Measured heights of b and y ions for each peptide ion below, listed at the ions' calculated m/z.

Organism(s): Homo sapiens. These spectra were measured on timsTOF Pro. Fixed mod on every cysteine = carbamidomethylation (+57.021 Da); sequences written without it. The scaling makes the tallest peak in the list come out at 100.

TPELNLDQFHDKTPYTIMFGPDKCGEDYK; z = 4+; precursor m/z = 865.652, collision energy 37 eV
310.18	38	y_2
328.15	21	b_3
425.20	68	y_3
441.23	32	b_4
450.20	66	y_7^2
555.28	29	b_5
556.24	82	y_9^2
584.75	29	y_10^2
598.29	19	b_10^2
611.27	33	y_5
655.80	100	b_11^2
658.28	33	y_11^2
668.36	77	b_6
719.85	59	b_12^2
723.81	62	y_12^2
771.30	8	y_6
783.39	59	b_7
911.45	26	b_8
960.93	48	y_16^2
1007.50	38	b_17^2
1073.02	34	b_18^2
1075.50	24	y_18^2
1111.47	20	y_9
1146.55	32	b_19^2
1168.49	32	y_10
1201.54	9	y_20^2
1315.56	26	y_11
1339.11	27	y_22^2

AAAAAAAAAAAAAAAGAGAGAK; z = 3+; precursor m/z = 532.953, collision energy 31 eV
285.16	85	b_4
356.19	60	b_5
403.23	49	y_5
427.23	17	b_6
498.27	62	b_7
531.29	74	y_7
569.30	100	b_8
602.33	79	y_8
640.34	91	b_9
673.36	75	y_9
711.38	100	b_10
744.40	57	y_10
782.42	60	b_11
815.44	36	y_11
853.45	70	b_12
886.47	57	y_12
957.51	19	y_13

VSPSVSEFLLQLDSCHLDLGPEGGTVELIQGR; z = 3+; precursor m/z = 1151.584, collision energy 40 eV
232.14	100	y_2
360.20	92	y_3
470.26	52	b_5
473.28	76	y_4
557.29	74	b_6
586.37	37	y_5
628.34	81	y_12^2
656.85	87	y_13^2
686.34	16	b_7
713.39	39	y_14^2
715.41	15	y_6
915.53	37	y_8
946.49	97	b_9
956.98	19	b_17^2
1014.49	16	b_18^2
1029.57	94	y_10
1059.57	56	b_10
1077.02	90	y_20^2
1099.54	39	b_20^2
1133.56	52	y_21^2
1197.59	94	y_22^2
1254.13	16	y_23^2
1255.66	50	y_12
1300.71	37	b_12
1312.69	50	y_13
1384.21	77	y_25^2
1415.74	21	b_13
1448.73	56	y_26^2
1492.25	65	y_27^2
1541.78	76	y_28^2
1547.28	34	b_29^2
1633.82	37	y_30^2
1662.80	15	b_15

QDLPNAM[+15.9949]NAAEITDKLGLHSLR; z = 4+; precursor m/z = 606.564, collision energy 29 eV
519.81	43	y_9^2
570.33	59	y_10^2
625.38	29	y_5
626.87	40	y_11^2
682.40	100	y_6
691.39	34	y_12^2
892.97	23	y_16^2
900.39	45	b_8

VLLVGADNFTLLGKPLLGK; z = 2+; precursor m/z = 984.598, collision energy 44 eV
204.13	68	y_2
213.16	46	b_2
317.22	100	y_3
326.24	59	b_3
425.31	77	b_4
482.33	12	b_5
527.36	91	y_5
668.40	30	b_7
712.47	50	y_7
782.44	18	b_8
825.56	77	y_8
929.51	46	b_9
938.64	59	y_9
1039.69	31	y_10
1143.64	26	b_11
1186.76	51	y_11
1300.80	59	y_12
1415.83	12	y_13
1486.86	55	y_14
1543.88	31	y_15
1642.95	12	y_16

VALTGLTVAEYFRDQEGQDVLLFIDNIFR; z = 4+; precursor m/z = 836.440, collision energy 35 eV
284.20	25	b_3
322.19	54	y_2
385.24	48	b_4
435.27	37	y_3
442.27	49	b_5
462.75	32	y_7^2
549.31	32	y_4
555.35	75	b_6
625.37	8	y_10^2
656.40	38	b_7
664.34	96	y_5
711.39	29	b_13^2
755.47	57	b_8
777.43	43	y_6
826.50	31	b_9
832.94	13	b_15^2
897.46	13	b_16^2
924.49	100	y_7
925.97	14	b_17^2
955.55	37	b_10
961.49	46	y_16^2
990.00	28	b_18^2
1037.58	33	y_8
1039.54	22	y_17^2
1047.51	32	b_19^2
1097.04	59	b_20^2
1113.07	23	y_18^2
1118.61	28	b_11
1150.66	67	y_9
1153.59	14	b_21^2
1194.60	25	y_19^2
1210.13	12	b_22^2
1249.73	5	y_10
1259.12	26	y_20^2
1294.64	31	y_21^2
1364.76	26	y_11
1394.70	12	y_23^2
1421.78	19	b_13

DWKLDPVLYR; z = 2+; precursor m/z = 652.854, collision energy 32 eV
302.11	44	b_2
430.21	18	b_3
451.27	53	y_3
543.29	33	b_4
550.33	30	y_4
647.39	100	y_5
658.32	43	b_5
762.41	33	y_6
875.50	44	y_7
967.52	23	b_8
1003.59	14	y_8
1130.59	23	b_9

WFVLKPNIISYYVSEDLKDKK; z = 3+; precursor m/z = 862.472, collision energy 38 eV
334.15	52	b_2
433.22	37	b_3
481.76	24	y_8^2
499.79	25	b_8^2
518.33	10	y_4
546.31	38	b_4
599.85	42	b_10^2
612.83	42	y_10^2
631.41	80	y_5
681.38	40	b_11^2
737.87	30	y_12^2
746.44	100	y_6
855.97	34	b_14^2
875.48	43	y_7
956.51	49	y_16^2
962.52	53	y_8
998.58	20	b_8
1020.55	48	y_17^2
1034.54	25	b_17^2
1061.58	39	y_9
1077.10	19	y_18^2
1111.67	37	b_9
1126.63	63	y_19^2
1156.10	53	b_19^2
1198.70	41	b_10
1220.15	40	b_20^2
1361.76	21	b_11
1387.71	46	y_11
1474.74	26	y_12

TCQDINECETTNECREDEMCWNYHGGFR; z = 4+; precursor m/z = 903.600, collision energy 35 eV
262.09	69	b_2
368.68	67	y_6^2
379.21	97	y_3
390.14	68	b_3
425.70	83	y_7^2
436.23	77	y_4
505.17	28	b_4
573.29	59	y_5
598.76	28	y_9^2
618.26	91	b_5
728.80	51	y_11^2
732.30	45	b_6
736.35	13	y_6
786.31	100	y_12^2
850.40	40	y_7
850.83	51	y_13^2
861.34	43	b_7
1008.90	63	y_15^2
1021.37	13	b_8
1036.47	27	y_8
1150.41	16	b_9
1231.49	63	y_19^2
1497.57	53	y_23^2
1520.05	29	b_23^2

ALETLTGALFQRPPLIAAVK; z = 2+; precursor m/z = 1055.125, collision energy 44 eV
317.22	100	y_3
388.26	37	y_4
1239.76	98	y_11
1301.72	40	b_12
1352.84	33	y_12

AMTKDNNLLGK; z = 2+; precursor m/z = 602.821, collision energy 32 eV
317.22	69	y_3
432.23	79	b_4
547.25	73	b_5
661.30	97	b_6
773.42	100	y_7
775.34	27	b_7
901.51	78	y_8
1001.51	34	b_9
1002.56	58	y_9

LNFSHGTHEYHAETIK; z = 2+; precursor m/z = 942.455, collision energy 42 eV
361.24	87	y_3
490.29	38	y_4
561.32	20	y_5
599.29	68	b_5
656.32	46	b_6
698.38	23	y_6
757.36	20	b_7
990.49	32	y_8
1023.46	22	b_9
1127.55	51	y_9
1186.53	27	b_10
1228.60	54	y_10
1285.62	36	y_11
1323.59	53	b_11
1394.62	10	b_12
1422.68	100	y_12
1523.67	27	b_13

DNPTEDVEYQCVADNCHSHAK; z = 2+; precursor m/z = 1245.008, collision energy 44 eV
355.21	100	y_3
853.37	58	y_7
1039.44	59	y_9
1298.54	35	y_11
1426.60	14	y_12

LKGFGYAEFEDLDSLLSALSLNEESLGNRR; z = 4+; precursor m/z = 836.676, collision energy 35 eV
446.28	37	b_4
503.30	43	b_5
594.31	74	y_10^2
629.29	76	b_11^2
637.83	57	y_11^2
666.36	50	b_6
685.83	11	b_12^2
694.37	22	y_12^2
729.89	60	y_13^2
737.40	30	b_7
743.35	33	b_13^2
773.40	74	y_14^2
786.86	34	b_14^2
829.94	100	y_15^2
831.44	34	y_7
866.44	43	b_8
886.49	46	y_16^2
930.00	64	y_17^2
943.46	52	b_17^2
987.52	79	y_18^2
1013.51	27	b_9
1044.06	67	y_19^2
1101.57	41	y_20^2
1166.09	39	y_21^2
1239.63	43	y_22^2
1257.58	14	b_11
1274.64	27	y_11
1485.69	11	b_13
1685.81	10	b_15